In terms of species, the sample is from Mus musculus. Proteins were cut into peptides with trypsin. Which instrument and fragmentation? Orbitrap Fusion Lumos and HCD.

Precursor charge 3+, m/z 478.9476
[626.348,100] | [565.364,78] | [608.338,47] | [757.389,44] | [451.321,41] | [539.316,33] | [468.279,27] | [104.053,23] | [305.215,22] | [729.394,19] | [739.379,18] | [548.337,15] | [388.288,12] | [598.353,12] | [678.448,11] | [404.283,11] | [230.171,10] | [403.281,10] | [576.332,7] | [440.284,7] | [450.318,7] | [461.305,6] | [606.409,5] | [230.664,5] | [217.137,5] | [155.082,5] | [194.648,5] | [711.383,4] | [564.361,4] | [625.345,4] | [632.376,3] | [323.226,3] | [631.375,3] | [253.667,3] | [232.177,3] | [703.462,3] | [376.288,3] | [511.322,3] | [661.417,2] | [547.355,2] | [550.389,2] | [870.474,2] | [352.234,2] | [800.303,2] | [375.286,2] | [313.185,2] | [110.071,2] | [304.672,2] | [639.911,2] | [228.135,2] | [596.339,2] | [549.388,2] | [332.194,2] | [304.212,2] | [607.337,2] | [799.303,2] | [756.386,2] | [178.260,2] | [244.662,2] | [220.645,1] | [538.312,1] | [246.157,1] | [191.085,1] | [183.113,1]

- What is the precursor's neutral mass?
  1433.821 Da [(m/z − 1.00728) × 3].

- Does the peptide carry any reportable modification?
  Yes, specifically a TMTpro tag on the N-terminus and a TMTpro tag on K7.

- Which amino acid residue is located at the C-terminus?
  Lysine (K).

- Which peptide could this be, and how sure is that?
  (tmtpro)-YASMINK(tmtpro)
P(correct): 99%

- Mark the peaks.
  {"y1": 451.321, "y2": 565.364, "y3": 678.448, "b1": 468.279, "b2": 539.316, "b3": 626.348, "b4": 757.389, "b5": 870.474, "y2-H2O": 547.355, "y2-NH3": 548.337, "y3-NH3": 661.417, "b3-H2O": 608.338, "b4-H2O": 739.379, "a1": 440.284, "a2": 511.322, "a3": 598.353, "a4": 729.394, "int. IN": 228.135, "Imm-M": 104.053, "intact tag": 305.215}

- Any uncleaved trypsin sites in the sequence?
  No missed sites.